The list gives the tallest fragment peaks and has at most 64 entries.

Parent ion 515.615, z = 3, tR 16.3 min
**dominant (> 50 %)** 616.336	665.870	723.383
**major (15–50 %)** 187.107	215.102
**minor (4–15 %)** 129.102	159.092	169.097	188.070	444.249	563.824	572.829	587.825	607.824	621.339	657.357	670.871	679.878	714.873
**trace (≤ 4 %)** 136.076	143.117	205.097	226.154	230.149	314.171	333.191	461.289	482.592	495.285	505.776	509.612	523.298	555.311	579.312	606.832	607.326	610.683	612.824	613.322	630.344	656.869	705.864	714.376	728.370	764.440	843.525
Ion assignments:
- W immonium, 159.09
- a2, 187.11
- y1, 205.10
- b2, 215.10
- b3, 314.17
- y2, 333.19
- y11^3+, 444.25
- y3, 461.29
- y12^3+, 482.59
- y7^2+, 495.29
- precursor-H2O^3+, 509.61
- y9-NH3^2+, 579.31
- y9^2+, 587.83
- y10-H2O^2+, 607.33
- y10-NH3^2+, 607.82
- y10^2+, 616.34
- y11-H2O^2+, 656.87
- y11-NH3^2+, 657.36
- y11^2+, 665.87
- b12^2+, 670.87
- y12-H2O^2+, 714.38
- y12-NH3^2+, 714.87
- y12^2+, 723.38
Top hit: VDVGGQRSERKKW (almost certain)
Modified residues: none; Elemental formula: C66H109N23O20; Theoretical neutral mass: 1543.8219 Da; Explained intensity: 81%; Bond coverage: 8 of 12; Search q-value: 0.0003; Species: Homo sapiens; Precursor neutral mass: 1543.823 Da

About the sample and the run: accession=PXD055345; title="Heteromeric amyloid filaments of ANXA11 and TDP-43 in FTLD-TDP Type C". Taxonomy: Homo sapiens. Conditions of this sample: material: prefrontal cortex, sarkosyl-insoluble filament extract; clinical group: FTLD-TDP type C; extract: sarkosyl-insoluble, chymotrypsin digest; fraction: 3. Digest: chymotrypsin. MS2 spectra: HCD, acquired on Q Exactive Plus.